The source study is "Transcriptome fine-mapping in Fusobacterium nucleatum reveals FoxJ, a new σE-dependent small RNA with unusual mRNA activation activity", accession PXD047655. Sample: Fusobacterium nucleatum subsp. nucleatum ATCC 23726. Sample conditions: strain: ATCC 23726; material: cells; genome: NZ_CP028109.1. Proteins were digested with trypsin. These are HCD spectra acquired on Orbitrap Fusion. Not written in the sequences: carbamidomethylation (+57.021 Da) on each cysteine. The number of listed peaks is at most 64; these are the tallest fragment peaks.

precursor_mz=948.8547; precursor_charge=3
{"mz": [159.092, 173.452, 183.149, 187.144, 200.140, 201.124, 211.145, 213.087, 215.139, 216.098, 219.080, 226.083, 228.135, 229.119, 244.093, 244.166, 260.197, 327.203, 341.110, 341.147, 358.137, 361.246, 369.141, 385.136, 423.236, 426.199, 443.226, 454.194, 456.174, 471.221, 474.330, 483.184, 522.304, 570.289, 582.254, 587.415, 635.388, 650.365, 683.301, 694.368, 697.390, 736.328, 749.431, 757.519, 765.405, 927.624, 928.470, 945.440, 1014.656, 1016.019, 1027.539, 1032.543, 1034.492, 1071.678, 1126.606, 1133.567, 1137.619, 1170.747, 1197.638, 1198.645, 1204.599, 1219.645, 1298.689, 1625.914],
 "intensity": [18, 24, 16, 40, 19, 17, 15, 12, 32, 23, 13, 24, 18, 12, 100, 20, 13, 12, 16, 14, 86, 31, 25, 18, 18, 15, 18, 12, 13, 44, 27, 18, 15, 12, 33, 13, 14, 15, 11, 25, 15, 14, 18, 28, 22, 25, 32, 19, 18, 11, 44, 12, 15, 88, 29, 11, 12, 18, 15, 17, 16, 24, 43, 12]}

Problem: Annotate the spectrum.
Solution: int(LT-28) 187.144, int(NI-28) 200.140, int(PD) 213.087, int(LT) 215.139, a2 216.098, b2-18 226.083, int(NI) 228.135, b2 244.093, y2 260.197, int(NIV) 327.203, b3-17 341.110, b3 358.137, y3 361.246, int(PDGD) 385.136, int(LTAH) 423.236, a4 443.226, b4-17 454.194, int(PDGDA) 456.174, b4 471.221, y4 474.330, b5 570.289, y5 587.415, y7 757.519, y9 927.624, y10 1014.656, y11 1071.678, y12 1170.747, b11 1219.645, b12-18 1298.689, y17 1625.914

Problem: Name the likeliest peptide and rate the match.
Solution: NENIVLTAHINPDGDAVGSGLGLLLTLK, 99%

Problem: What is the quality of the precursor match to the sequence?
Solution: +1.1 ppm, based on a calculated m/z of 948.8537.

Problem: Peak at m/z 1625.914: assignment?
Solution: m/z 1625.914 is labelled y17, which refers to the last 17 residues (PDGDAVGSGLGLLLTLK), charge 1+.